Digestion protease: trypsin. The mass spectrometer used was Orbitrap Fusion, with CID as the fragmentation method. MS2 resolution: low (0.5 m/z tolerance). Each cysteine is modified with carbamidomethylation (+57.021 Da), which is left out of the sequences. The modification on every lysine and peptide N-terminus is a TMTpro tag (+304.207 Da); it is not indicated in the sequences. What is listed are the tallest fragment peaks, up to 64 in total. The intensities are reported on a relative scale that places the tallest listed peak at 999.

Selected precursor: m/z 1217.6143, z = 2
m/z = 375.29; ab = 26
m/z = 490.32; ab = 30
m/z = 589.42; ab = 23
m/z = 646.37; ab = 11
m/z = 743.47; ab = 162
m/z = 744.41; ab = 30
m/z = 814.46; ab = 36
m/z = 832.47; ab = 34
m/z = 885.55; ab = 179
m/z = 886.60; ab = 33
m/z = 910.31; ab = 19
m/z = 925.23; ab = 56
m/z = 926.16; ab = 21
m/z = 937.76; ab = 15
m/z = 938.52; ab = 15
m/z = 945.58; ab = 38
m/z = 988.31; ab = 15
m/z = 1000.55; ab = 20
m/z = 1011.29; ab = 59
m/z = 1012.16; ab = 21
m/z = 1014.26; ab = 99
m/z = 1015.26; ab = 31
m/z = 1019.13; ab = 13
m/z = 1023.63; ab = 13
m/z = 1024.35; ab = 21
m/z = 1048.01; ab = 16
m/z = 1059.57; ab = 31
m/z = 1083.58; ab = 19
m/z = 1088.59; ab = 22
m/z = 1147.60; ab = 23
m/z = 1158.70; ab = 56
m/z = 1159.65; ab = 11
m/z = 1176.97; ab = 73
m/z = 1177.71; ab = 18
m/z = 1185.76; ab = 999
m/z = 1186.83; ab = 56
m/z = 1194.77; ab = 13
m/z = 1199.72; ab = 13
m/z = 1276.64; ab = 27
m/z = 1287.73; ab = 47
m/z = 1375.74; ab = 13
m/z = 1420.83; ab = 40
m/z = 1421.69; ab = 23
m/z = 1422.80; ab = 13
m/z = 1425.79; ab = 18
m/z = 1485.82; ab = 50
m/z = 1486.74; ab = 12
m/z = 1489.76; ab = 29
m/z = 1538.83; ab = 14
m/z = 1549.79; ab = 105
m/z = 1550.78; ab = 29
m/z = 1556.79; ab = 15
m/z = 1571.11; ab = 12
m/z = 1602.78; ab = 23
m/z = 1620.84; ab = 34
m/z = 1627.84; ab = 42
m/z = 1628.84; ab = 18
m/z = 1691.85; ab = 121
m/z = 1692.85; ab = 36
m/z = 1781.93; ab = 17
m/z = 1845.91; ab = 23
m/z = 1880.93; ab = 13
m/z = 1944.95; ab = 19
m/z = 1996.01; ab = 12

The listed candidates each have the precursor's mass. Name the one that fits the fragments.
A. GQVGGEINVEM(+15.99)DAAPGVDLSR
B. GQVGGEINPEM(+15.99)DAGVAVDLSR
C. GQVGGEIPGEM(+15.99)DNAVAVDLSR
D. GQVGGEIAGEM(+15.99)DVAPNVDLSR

Best fit: A

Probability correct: 0.99
Matched peaks:
375.29 y3
743.47 y7
885.55 y9
1147.60 y11
1276.64 y12
1489.76 y14
832.47 b6
945.58 b7
1059.57 b8
1158.70 b9
1287.73 b10
1549.79 b12
1620.84 b13
1691.85 b14
744.41 y7 iso1
886.60 y9 iso1
1159.65 b9 iso1
1550.78 b12 iso1
1692.85 b14 iso1